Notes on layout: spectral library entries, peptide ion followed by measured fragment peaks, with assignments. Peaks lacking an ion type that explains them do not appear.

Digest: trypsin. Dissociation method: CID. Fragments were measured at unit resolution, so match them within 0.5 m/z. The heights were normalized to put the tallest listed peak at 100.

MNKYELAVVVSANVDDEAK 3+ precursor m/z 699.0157
-----
462.33 : 14 "y4"
577.33 : 29 "y5"
653.39 : 18 "b12²⁺"
676.39 : 45 "y6"
677.23 : 14 "y6 13C"
790.39 : 74 "y7"
791.43 : 19 "y7 13C"
861.47 : 57 "y8"
862.45 : 32 "y8 13C"
931.49 : 17 "b8-H2O or y9-NH3"
939.71 : 20 "b17²⁺"
948.48 : 100 "y9"
974.93 : 34 "b18²⁺"
1047.43 : 51 "y10"
1048.60 : 57 "b9"
1146.59 : 25 "y11"
-----
Est. probability: 99%

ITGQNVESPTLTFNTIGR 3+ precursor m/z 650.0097
-----
232.24 : 14 "y2"
400.28 : 10 "b4"
446.43 : 21 "y4"
542.31 : 20 "y5-H2O"
560.55 : 67 "y10²⁺ or y5"
594.93 : 19 "y11-H2O²⁺"
612.41 : 28 "b12-H2O²⁺"
613.34 : 34 "b6"
614.27 : 11 "b6 13C"
621.47 : 54 "b12²⁺"
659.63 : 30 "y12-H2O²⁺"
668.47 : 15 "y12²⁺"
686.07 : 72 "b13-H2O²⁺"
689.53 : 16 "y6-H2O"
707.50 : 49 "y6"
708.48 : 17 "y6 13C"
718.00 : 8 "y13²⁺"
742.44 : 24 "b7"
743.48 : 15 "b7 13C"
808.41 : 40 "y7"
829.52 : 20 "b8"
850.01 : 65 "b16-H2O²⁺"
858.74 : 100 "b16²⁺ or y16-H2O²⁺"
887.83 : 44 "b17²⁺"
1027.54 : 14 "b10"
1140.79 : 11 "b11"
-----
Est. probability: 99%

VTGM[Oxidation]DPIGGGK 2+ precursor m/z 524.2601
-----
173.17 : 4 "a2"
201.12 : 10 "b2"
261.16 : 3 "y3"
318.19 : 15 "y4"
405.12 : 6 "b4"
424.27 : 23 "y9²⁺"
474.87 : 50 "y10²⁺"
502.18 : 11 "b5-H2O"
503.05 : 2 "b5-H2O 13C"
515.17 : 100 "precursor-H2O²⁺"
643.39 : 18 "y7"
644.50 : 2 "y7 13C"
730.45 : 7 "b7"
731.45 : 2 "b7 13C"
787.54 : 3 "b8"
844.53 : 3 "b9"
847.47 : 72 "y9"
848.50 : 21 "y9 13C"
-----
Est. probability: 99%

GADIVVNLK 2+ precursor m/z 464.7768
-----
242.22 : 3 "y2-H2O"
244.05 : 7 "b3"
260.26 : 4 "y2"
357.13 : 30 "b4"
358.13 : 6 "b4 13C"
374.24 : 15 "y3"
375.32 : 3 "y3 13C"
400.59 : 14 "y7²⁺"
438.34 : 11 "b5-H2O"
439.35 : 4 "b5-H2O 13C"
456.00 : 100 "precursor-H2O²⁺"
473.35 : 48 "y4"
474.41 : 5 "y4 13C"
555.24 : 11 "b6"
556.40 : 3 "b6 13C"
572.37 : 85 "y5"
573.44 : 12 "y5 13C"
651.45 : 9 "b7-H2O"
669.44 : 3 "b7"
685.49 : 16 "y6"
686.47 : 5 "y6 13C"
800.60 : 22 "y7"
801.65 : 8 "y7 13C"
-----
Est. probability: 99%

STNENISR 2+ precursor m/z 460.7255
-----
161.06 : 3 "a2"
189.02 : 8 "b2"
244.18 : 2 "y2-H2O"
262.15 : 13 "y2"
366.74 : 18 "y6²⁺"
375.27 : 6 "y3"
415.17 : 3 "b4-NH3"
417.24 : 5 "y7²⁺"
432.14 : 6 "b4"
433.15 : 2 "b4 13C"
451.80 : 100 "precursor-H2O²⁺"
489.34 : 13 "y4"
546.20 : 2 "b5"
618.41 : 11 "y5"
619.40 : 1 "y5 13C"
642.37 : 4 "b6-NH3"
659.37 : 6 "b6"
715.52 : 2 "y6-NH3"
732.46 : 47 "y6"
733.42 : 6 "y6 13C"
746.42 : 1 "b7"
-----
Est. probability: 99%